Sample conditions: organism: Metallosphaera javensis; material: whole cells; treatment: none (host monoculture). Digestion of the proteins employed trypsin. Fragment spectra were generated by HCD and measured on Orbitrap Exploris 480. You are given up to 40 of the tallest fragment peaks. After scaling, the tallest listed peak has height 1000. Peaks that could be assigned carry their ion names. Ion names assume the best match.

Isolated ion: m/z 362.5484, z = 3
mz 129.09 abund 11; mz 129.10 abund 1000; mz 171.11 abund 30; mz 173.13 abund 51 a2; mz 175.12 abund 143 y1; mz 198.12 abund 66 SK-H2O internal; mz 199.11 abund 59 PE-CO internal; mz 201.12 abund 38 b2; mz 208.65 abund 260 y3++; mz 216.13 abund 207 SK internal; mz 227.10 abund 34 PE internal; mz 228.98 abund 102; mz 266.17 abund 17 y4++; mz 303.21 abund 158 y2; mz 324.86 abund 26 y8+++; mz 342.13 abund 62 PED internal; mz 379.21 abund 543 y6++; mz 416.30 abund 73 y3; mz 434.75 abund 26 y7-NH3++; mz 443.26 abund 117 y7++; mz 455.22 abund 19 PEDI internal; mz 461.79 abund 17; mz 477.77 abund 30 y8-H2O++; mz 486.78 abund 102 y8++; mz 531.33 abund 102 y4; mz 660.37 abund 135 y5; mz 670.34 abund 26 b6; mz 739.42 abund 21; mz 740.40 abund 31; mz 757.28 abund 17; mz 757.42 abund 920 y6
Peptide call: LSKPEDIKR (prob. 99%)
Modified residues: none
Molecular formula: C47H84N14O15
Theoretical neutral mass: 1084.6241 Da
Error: -0.6 ppm
Intensity explained: 72%
Bond coverage: 8 of 8
Neutral mass: 1084.623 Da
Stretches of unproven order: none